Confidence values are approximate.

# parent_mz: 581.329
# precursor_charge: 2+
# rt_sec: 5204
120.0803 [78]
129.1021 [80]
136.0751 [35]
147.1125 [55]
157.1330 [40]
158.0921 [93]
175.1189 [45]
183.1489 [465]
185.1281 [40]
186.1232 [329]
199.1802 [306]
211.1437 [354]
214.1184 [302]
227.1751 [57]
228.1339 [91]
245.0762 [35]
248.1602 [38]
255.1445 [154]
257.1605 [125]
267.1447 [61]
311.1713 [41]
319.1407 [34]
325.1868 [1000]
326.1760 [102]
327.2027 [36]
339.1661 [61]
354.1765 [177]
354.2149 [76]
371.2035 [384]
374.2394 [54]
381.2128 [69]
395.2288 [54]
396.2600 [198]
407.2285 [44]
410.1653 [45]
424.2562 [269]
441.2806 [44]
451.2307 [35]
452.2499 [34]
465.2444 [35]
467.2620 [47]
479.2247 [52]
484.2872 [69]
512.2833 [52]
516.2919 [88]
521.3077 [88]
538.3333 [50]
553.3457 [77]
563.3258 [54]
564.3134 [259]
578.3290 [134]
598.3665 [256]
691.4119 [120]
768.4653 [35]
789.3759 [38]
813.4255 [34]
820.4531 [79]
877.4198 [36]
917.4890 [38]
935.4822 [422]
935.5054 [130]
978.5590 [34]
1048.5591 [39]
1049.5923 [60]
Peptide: LIN(+0.98)ELGFNLK
Probability correct: 99%
Mods: deamidation on N3; Elemental formula: C54H88N12O16; Backbone bonds with an ion: 8 of 9; Measured neutral mass: 1160.643 Da; Residues whose order the peaks leave open: N8-L9
Fragment annotation:
mz,ion
147.1125,y1
374.2394,y3
521.3077,y4
578.3290,y5
691.4119,y6
820.4531,y7
935.4822,y8
1048.5591,y9
227.1751,b2
129.1021,y1-H2O
199.1802,a2
120.0803,immonium F

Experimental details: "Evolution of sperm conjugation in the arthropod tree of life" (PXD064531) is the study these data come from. Sample details: organism: Cuerna striata; material: spermatostyles (pooled from several males); extract: SDS-PAGE gel slice, in-gel tryptic digest; fraction: gel slice 3. Proteins were digested with trypsin. Acquired on Orbitrap Fusion Lumos.